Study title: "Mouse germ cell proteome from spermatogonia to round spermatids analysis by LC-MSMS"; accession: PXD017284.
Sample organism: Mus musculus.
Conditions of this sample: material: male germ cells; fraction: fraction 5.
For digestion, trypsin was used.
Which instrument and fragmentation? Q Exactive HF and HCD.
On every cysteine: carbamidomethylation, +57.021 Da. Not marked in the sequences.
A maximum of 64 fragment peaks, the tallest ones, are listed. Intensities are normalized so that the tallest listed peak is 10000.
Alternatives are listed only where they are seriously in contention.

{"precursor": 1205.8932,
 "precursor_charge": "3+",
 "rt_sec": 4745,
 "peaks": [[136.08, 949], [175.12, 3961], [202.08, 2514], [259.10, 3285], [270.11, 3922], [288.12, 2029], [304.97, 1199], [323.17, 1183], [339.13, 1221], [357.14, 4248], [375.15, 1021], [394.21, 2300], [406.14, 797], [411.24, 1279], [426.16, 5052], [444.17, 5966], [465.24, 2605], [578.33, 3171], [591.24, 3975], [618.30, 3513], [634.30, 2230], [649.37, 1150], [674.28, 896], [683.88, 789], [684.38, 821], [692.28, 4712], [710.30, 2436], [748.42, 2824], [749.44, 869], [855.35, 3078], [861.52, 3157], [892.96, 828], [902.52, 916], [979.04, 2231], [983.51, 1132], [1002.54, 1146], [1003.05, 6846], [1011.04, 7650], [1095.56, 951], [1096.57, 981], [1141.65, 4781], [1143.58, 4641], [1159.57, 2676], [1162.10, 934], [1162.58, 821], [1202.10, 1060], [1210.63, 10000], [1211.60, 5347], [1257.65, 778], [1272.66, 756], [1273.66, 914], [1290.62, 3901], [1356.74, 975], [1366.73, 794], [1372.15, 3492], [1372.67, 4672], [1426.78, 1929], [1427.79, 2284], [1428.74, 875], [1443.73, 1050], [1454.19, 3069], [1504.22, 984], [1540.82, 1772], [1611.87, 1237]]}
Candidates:
- [Acetyl]-ASSSSFTYYCPPSSSPVWSEPLYSLRPEHVR (0.90)
Modifications: acetylation on the N-terminus | Molecular formula: C163H235N41O51S | Matched intensity: 38% | Cleavages seen: 11 of 30 | Protein: Protein farnesyltransferase subunit beta (Fntb, Q8K2I1)
Marked peaks: 1210.63: y21²⁺, 444.17: b5-H2O, 692.28: b7-H2O, 357.14: b4-H2O, 591.24: b6-H2O, 175.12: y1, 270.11: b3-H2O, 1290.62: y22²⁺, 1372.15: y23²⁺, 855.35: b8-H2O, 710.30: b7, 288.12: b3, 411.24: y3, 1202.10: y21-NH3²⁺, 375.15: b4, 1504.22: y25²⁺, 136.08: Imm-Y, 1162.10: y20²⁺, 684.38: y11²⁺+i, 1366.73: y11, 683.88: y11²⁺